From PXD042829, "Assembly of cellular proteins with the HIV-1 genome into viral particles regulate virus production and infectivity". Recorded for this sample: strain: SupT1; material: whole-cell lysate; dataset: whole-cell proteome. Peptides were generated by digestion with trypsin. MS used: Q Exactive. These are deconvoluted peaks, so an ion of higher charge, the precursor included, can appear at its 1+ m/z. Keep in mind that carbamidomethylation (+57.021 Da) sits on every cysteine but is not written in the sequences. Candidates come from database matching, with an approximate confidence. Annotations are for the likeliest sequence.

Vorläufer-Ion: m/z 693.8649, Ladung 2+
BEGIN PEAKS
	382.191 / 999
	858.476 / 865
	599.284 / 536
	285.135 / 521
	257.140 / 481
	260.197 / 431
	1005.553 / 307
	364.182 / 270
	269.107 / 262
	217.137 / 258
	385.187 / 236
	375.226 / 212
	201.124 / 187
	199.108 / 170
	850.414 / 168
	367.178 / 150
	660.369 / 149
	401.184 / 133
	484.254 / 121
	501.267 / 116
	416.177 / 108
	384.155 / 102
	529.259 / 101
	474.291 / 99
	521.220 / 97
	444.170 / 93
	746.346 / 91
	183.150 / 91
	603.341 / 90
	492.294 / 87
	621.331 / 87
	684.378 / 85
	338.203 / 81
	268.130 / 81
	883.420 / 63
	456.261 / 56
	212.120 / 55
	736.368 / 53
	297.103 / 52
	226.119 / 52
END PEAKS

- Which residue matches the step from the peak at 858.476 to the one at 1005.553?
  For a gap of 147.077, the match is phenylalanine (F), with residue mass 147.068.

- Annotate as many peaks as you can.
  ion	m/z
y2	260.197
y3	375.226
y4	474.291
y5	660.369
y7	858.476
y8	1005.553
b3	382.191
b4	529.259
b6²⁺	364.182
a2	217.137
a4	501.267
internal-PT	199.108
internal-HF-CO	257.140
internal-MH	269.107
internal-HF	285.135
internal-PTW-H2O	367.178
internal-PTW	385.187
internal-WVD	401.184
internal-MHF	416.177
internal-PTWV	484.254
internal-PTWVD	599.284

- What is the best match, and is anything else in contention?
  #1 IMHFPTWVDLK: 99%

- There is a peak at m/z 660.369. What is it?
  At m/z 660.369: y5, corresponding to the last 5 residues (WVDLK), charge 1+.